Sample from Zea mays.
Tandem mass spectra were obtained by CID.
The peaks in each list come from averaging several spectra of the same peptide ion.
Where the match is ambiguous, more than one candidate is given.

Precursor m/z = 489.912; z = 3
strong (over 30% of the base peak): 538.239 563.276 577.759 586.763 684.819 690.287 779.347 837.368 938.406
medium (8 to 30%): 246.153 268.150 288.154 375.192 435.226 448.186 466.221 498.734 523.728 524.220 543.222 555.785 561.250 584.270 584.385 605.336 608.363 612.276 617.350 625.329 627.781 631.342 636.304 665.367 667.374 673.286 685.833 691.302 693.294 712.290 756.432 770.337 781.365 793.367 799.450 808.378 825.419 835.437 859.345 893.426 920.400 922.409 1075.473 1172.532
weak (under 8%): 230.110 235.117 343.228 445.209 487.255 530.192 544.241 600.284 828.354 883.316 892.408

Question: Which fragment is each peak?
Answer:
* 246.153 = y2 +AR
* 375.192 = y3 +E
* 561.250 = y5 +GE
* 690.287 = y6 +E
* 837.368 = y7 +F
* 938.406 = y8 +T
* 1075.473 = y9 +H
* 538.239 = y9^2
* 1172.532 = y10 +P
* 586.763 = y10^2
* 636.304 = y11^2 +V
* 684.819 = y12^2 +P
* 631.342 = b6
* 544.241 = y5-NH3
* 673.286 = y6-NH3
* 920.400 = y8-H2O
* 577.759 = y10-H2O^2
* 627.781 = y11-NH3^2
* 445.209 = b8-H2O^2
* 235.117 = int(PH)
* 435.226 = int(VPHT)
* 612.276 = int(PHTFE)
* 691.302 = y6 iso1

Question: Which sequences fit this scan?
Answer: VPVPHTFEGEEAR [99%]